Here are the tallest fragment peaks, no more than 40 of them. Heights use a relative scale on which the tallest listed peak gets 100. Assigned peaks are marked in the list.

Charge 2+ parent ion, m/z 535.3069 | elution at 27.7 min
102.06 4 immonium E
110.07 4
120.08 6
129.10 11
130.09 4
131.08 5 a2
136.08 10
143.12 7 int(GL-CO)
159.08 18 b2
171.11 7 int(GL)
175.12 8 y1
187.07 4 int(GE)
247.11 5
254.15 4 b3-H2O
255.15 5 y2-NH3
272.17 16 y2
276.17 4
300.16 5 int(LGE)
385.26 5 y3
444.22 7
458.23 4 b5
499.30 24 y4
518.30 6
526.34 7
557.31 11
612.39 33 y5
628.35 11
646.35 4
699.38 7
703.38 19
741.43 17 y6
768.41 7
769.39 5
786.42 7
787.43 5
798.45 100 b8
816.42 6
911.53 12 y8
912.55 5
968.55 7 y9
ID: TGLGEINLPR
Confidence: 99%
Alternative assignments: none found
Modifications: none
Formula: C46H80N14O15
Error: +6.1 ppm
Bonds covered: 8 of 9
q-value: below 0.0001
Precursor neutral mass: 1068.599 Da
Residues the ladder does not order: L3-G4

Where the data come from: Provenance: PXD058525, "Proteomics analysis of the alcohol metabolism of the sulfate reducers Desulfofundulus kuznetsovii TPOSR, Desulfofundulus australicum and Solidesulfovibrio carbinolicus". Sample conditions: material: cells; genotype: wild type; treatment: electron donor: methanol; dose: 20 mM; medium: sulfate basal medium with cobalt and vitamin B12; time: mid-exponential phase. Peptides were generated by digestion with trypsin. Mass spectrometer Orbitrap Exploris 480, fragmentation HCD.